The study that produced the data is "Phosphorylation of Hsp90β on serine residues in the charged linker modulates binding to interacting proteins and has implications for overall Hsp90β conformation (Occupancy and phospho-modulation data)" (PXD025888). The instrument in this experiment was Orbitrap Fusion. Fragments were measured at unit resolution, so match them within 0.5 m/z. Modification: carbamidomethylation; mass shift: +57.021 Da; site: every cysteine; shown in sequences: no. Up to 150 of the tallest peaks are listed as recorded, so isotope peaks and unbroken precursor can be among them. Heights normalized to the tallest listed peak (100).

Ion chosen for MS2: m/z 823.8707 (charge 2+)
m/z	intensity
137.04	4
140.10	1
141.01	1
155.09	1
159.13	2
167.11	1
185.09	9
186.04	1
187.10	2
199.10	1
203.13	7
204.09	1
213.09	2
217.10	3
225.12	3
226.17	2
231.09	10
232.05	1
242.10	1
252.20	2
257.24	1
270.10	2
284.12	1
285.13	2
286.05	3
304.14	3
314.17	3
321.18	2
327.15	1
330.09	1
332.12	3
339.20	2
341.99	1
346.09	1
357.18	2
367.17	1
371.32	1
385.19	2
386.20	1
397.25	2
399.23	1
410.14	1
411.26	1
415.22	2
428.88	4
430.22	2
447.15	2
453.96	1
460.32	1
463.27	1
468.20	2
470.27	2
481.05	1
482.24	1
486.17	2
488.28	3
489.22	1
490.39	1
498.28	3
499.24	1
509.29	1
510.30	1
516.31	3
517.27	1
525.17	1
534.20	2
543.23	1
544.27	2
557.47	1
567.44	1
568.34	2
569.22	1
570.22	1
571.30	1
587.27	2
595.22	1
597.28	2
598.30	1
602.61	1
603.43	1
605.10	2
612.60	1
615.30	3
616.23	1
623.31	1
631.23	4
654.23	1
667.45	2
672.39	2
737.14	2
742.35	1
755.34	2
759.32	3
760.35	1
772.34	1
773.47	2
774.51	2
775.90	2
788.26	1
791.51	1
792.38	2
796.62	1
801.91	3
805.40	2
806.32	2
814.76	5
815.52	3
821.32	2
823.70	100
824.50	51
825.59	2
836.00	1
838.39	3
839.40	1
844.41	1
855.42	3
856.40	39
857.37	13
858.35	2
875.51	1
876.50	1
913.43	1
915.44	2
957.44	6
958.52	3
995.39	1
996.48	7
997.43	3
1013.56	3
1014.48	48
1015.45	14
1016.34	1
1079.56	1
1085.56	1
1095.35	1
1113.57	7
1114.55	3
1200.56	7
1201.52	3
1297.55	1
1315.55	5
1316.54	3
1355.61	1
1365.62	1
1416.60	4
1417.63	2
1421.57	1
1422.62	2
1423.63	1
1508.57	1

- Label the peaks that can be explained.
  185.09  y(1) +R[Label:13C(6)15N(4)]
430.22  y(4) +GGM
544.27  y(5) +N
631.23  y(6) +S
759.32  y(7) +Q
856.40  y(8) +P
428.88  y(8)++
957.44  y(9) +T
1014.48  y(10) +G
1113.57  y(11) +V
1200.56  y(12) +S
1315.55  y(13) +D
1416.60  y(14) +T
231.09  b(2) +TE
332.12  b(3) +T
447.15  b(4) +D
534.20  b(5) +S
167.11  y(1)-H2O
742.35  y(7)-NH3
838.39  y(8)-H2O
996.48  y(10)-H2O
1297.55  y(13)-H2O
213.09  b(2)-H2O
314.17  b(3)-H2O
615.30  b(6)-H2O
1085.56  b(11)-H2O
203.13  a(2)
304.14  a(3)
814.76  p-H2O++
616.23  b(6)-H2O isotope
760.35  y(7) isotope
857.37  y(8) isotope
958.52  y(9) isotope
1015.45  y(10) isotope
1114.55  y(11) isotope
1201.52  y(12) isotope
1316.54  y(13) isotope
1417.63  y(14) isotope

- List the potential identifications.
  #1 TETDSVGTPQSNGGMR[Label:13C(6)15N(4)] (prob. 99%)

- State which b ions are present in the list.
  b2, b3, b4 and b5.

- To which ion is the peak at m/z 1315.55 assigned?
  Assignment for m/z 1315.55: y(13), i.e. the last 13 residues (DSVGTPQSNGGMR), charge 1+.

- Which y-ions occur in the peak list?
  y1, y4, y5, y6, y7, y8, y9, y10, y11, y12, y13 and y14.